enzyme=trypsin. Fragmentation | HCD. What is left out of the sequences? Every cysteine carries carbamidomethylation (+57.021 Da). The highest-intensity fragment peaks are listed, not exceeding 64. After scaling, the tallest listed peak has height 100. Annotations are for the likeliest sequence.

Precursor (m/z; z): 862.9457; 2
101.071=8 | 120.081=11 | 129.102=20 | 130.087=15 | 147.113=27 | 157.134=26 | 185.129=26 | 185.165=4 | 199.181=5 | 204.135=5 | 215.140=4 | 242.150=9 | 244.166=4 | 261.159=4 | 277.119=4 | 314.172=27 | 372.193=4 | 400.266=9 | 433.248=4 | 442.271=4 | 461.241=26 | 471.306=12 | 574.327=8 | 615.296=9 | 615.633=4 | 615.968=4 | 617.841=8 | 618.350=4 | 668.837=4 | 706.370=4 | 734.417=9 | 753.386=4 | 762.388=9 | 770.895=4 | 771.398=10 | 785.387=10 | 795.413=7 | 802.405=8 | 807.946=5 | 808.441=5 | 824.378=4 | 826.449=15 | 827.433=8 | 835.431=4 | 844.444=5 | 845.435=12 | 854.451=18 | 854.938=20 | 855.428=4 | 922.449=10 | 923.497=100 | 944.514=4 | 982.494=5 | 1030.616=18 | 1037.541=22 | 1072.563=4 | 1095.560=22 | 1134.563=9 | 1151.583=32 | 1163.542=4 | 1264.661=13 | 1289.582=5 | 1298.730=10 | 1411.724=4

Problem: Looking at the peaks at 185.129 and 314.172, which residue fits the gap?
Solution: gap=129.043; residue=glutamate (E); residue mass=129.043

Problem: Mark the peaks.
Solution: 923.497 [y8], 1151.583 [y10], 314.172 [b3], 147.113 [y1], 157.134 [a2], 185.129 [b2], 461.241 [b4], 1037.541 [y9], 129.102 [y1-18], 854.451 [parent-17^2+], 826.449 [y7], 130.087 [y1-17], 1264.661 [y11], 471.306 [y4], 120.081 [F immonium], 785.387 [b7-17], 400.266 [y3], 762.388 [y13-17^2+], 1134.563 [y10-17], 574.327 [b5], 802.405 [b7], 827.433 [y14^2+], 808.441 [y7-18], 433.248 [a4], 1411.724 [y12], 770.895 [y13^2+], 277.119 [int(EF)], 261.159 [int(FL)], 706.370 [y12^2+]

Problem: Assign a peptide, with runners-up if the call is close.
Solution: AIEFLNNPPEEAPRK, 0.90

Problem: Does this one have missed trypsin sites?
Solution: Uncut after R14; total 1.

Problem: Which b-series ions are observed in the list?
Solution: b2, b3, b4, b5 and b7.